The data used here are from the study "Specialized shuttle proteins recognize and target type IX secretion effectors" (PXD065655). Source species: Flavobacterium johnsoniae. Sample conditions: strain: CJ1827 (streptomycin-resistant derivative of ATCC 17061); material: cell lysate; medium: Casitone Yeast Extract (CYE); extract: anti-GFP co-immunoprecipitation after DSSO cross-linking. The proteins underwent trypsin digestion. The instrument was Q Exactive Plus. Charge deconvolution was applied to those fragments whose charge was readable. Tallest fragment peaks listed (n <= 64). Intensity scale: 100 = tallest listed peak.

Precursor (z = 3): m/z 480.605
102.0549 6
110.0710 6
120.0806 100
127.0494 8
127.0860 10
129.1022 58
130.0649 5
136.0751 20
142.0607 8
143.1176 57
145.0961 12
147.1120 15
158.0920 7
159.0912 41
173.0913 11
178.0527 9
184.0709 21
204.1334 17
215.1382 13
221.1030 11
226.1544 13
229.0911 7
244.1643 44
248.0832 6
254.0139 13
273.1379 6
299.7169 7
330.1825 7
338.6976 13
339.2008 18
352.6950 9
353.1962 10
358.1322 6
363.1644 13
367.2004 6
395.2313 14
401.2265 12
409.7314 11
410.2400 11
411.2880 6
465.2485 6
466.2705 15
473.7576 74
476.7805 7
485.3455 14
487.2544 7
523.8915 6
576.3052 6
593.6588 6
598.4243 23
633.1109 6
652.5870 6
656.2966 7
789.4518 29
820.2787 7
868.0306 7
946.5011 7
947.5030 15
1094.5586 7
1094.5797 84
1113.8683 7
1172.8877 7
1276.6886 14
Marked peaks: y1 at 147.1120, y2 at 244.1643, y4 at 485.3455, y5 at 598.4243, y5++ at 299.7169, b2 at 229.0911, b3 at 358.1322, b6 at 656.2966, y1-H2O at 129.1022, y2-H2O at 226.1544, y8-NH3++ at 476.7805, immonium E at 102.0549, immonium W at 159.0912
Proposed peptide: [Carbamidomethyl]-GNELNAWILKPK
Estimated probability: 0.70
Alternative assignments: n/a